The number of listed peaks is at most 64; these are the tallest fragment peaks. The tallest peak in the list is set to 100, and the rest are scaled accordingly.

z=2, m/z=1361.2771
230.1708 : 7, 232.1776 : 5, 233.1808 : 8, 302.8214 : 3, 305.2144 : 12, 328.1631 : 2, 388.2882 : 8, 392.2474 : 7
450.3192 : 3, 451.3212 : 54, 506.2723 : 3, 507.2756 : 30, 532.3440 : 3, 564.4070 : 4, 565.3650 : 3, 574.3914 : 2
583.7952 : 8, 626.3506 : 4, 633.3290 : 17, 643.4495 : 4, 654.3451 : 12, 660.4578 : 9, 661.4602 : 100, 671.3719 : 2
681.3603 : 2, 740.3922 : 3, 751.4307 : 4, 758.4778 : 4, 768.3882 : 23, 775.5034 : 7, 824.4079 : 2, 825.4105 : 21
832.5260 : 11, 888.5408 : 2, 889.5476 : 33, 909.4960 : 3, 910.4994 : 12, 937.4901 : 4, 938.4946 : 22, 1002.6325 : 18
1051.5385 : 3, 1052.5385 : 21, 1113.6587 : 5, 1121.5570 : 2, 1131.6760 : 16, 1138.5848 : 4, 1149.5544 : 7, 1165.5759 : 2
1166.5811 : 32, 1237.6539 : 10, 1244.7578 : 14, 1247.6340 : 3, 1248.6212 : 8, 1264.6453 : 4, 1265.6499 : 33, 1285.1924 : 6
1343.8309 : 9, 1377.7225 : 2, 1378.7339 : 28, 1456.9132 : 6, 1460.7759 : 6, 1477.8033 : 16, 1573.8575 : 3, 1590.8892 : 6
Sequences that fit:
* (+304.21)-SDFNGLNNVLVIELGGNPLK(+304.21) (99%)
Theoretical neutral mass: 2720.5358 Da
Precursor error: +1.4 ppm
Intensity explained: 84%
Bonds covered: 19 of 19
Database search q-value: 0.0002
From protein: Decorin (Dcn, P28654)
Neutral mass: 2720.540 Da
Order taken from the database: none
Peaks accounted for:
661.4602,y3
451.3212,y1
1265.6499,b9
889.5476,y6
1166.5811,b8
507.2756,b2
1378.7339,b10
768.3882,b4
938.4946,b6
1052.5385,b7
825.4105,b5
1002.6325,y7
1131.6760,y8
1477.8033,b11
1244.7578,y9
305.2144,intact tag
654.3451,b3
910.4994,a6
832.5260,y5
1237.6539,a9
1343.8309,y10
1248.6212,b9-17
392.2474,b1
775.5034,y4
1149.5544,b8-17
1456.9132,y11
1460.7759,b11-17
1590.8892,b12
1113.6587,y8-18
758.4778,y4-17
626.3506,a3
643.4495,y3-18
1138.5848,a8
564.4070,y2
1573.8575,b12-17
740.3922,a4
1247.6340,b9-18
328.1631,internal NNV

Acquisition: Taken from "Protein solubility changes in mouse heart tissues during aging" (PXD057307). The sample under study is from Mus musculus. Recorded for this sample: material: heart tissue; fraction: 31. Proteolytic enzyme: trypsin. Fragment spectra were generated by HCD and measured on Q Exactive HF.